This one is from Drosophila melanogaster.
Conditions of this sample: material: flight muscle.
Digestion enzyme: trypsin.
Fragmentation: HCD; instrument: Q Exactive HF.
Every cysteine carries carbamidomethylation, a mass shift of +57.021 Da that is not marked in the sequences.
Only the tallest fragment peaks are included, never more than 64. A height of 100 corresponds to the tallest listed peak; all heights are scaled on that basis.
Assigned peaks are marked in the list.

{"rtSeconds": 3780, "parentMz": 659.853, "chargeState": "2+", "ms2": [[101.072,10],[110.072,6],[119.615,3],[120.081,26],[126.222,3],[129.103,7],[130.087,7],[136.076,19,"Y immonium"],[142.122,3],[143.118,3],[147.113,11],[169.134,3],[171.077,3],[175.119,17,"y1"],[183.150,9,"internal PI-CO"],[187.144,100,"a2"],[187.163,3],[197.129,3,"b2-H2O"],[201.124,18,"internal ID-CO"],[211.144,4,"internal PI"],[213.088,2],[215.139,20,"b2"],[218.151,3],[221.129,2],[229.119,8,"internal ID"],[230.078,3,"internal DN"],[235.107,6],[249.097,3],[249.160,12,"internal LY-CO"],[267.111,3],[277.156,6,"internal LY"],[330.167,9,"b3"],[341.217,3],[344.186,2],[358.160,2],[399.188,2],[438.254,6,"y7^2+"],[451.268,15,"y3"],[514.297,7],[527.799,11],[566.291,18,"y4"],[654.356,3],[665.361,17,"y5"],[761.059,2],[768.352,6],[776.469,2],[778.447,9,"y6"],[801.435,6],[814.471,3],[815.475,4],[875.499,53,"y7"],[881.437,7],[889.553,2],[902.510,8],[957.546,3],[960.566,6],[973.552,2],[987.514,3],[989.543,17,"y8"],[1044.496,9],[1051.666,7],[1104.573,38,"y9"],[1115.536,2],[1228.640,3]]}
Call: TIDNPIVDLYR [very high, 99%]
Modifications: none; Calculated mass: 1317.6929 Da; Bond coverage: 8 of 10; Precursor neutral mass: 1317.691 Da